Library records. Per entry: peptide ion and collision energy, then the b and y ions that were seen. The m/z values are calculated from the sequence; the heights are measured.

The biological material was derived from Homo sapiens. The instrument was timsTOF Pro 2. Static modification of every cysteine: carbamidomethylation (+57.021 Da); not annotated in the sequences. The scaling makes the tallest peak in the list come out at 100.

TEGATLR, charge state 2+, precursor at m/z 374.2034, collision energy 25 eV
517.309[100] y5
646.352[26] y6
460.288[20] y4
389.251[12] y3
231.098[10] b2
288.203[5] y2
288.119[3] b3
359.156[2] b4

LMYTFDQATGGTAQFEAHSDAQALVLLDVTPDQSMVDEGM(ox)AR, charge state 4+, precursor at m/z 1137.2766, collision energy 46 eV
676.284[100] y12^2+
246.156[76] y2
771.338[73] b6
776.343[71] y14^2+
450.213[70] y4
726.808[65] y13^2+
1128.503[65] b10
1186.018[59] b22^2+
579.255[47] y5
408.195[44] b3
1327.613[44] b25^2+
1452.609[42] y13
793.351[38] y7
1286.572[38] b12
656.311[35] b5
1071.482[35] b9
1351.562[33] y12
509.243[32] b4
970.434[32] b8
924.391[30] y8
694.282[20] y6
1498.211[18] b28^2+
890.398[17] y16^2+

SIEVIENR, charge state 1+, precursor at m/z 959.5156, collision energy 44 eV
289.162[100] y2
330.166[59] b3
872.484[40] y7
429.234[34] b4
630.357[33] y5
542.318[30] b5

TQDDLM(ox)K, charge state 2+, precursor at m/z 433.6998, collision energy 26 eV
765.345[100] y6
407.232[84] y3
637.286[62] y5
294.148[53] y2
522.259[44] y4

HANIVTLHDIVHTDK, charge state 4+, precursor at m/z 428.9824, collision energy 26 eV
363.187[100] y3
712.399[96] y6
557.804[90] b10^2+
964.485[90] y8
209.103[81] b2
318.677[75] b6^2+
300.161[69] y5^2+
501.262[69] b9^2+
539.288[68] y9^2+
482.746[64] y8^2+
436.230[60] b4
262.140[55] y2
589.812[49] y10^2+
636.346[43] b6
599.315[39] y5
500.246[36] y4
323.146[34] b3
535.299[30] b5
827.426[14] y7

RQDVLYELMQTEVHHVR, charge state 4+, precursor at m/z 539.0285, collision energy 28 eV
612.346[100] b5
499.262[59] b4
568.785[34] y9^2+
689.848[32] y11^2+
439.236[31] y7^2+
625.327[31] y10^2+
400.194[30] b3
503.265[27] y8^2+
776.416[24] y6
548.305[24] y4
771.380[23] y12^2+
306.677[21] b5^2+
647.374[21] y5
877.464[21] y7
274.187[20] y2
388.712[19] y6^2+
775.410[18] b6
827.922[17] y13^2+
1136.563[16] y9
285.167[15] b2
904.452[13] b7
877.456[11] y14^2+
1148.577[9] b9
411.246[8] y3
388.208[5] b6^2+
1005.522[4] y8

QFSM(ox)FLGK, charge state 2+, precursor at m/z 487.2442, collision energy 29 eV
464.287[100] y4
204.134[71] y2
317.218[61] y3
698.354[47] y6
611.322[43] y5
276.134[39] b2
845.423[36] y7
827.376[19] b7
510.202[19] b4